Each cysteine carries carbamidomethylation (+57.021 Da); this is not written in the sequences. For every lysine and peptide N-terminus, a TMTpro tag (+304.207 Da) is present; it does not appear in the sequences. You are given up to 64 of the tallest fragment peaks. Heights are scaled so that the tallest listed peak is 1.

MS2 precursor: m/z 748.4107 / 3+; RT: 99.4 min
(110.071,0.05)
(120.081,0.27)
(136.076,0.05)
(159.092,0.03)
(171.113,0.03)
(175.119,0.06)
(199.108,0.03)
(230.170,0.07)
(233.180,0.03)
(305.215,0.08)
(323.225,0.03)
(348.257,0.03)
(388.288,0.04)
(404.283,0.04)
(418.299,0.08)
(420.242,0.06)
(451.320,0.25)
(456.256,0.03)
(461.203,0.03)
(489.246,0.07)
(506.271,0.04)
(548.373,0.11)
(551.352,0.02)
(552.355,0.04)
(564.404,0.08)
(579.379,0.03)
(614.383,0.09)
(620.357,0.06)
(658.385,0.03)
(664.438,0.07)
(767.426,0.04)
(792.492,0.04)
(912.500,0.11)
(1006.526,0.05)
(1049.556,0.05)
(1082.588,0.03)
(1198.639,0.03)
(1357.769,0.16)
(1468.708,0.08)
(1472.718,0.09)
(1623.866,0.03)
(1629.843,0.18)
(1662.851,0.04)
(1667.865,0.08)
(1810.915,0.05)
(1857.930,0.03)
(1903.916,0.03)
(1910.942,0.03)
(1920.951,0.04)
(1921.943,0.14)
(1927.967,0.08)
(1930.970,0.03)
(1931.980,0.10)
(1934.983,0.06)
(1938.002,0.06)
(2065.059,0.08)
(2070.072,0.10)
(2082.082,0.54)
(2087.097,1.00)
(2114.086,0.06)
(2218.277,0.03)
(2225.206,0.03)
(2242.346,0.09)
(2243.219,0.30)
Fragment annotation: 120.081 [imm(F)], 136.076 [imm(Y)], 305.215 [tag ion], 420.242 [b1], 451.320 [y1], 614.383 [y2], 620.357 [b3], 767.426 [b4], 912.500 [y13²⁺], 1049.556 [y6], 1623.866 [y11], 1629.843 [b12], 2243.219 [prec]
Top hit: DSIFSNLIGQLDYK with a sodium ion in place of a proton (+21.982 Da) (unlocalised)
P(correct): 0.40

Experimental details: The sample comes from Rattus norvegicus. Experimental condition: material: hippocampus; time: young adult (8 weeks old at start); tmt mix: ethanol gavage and water gavage rats; fraction: 13. Proteins were digested with trypsin. Instrument | Q Exactive HF.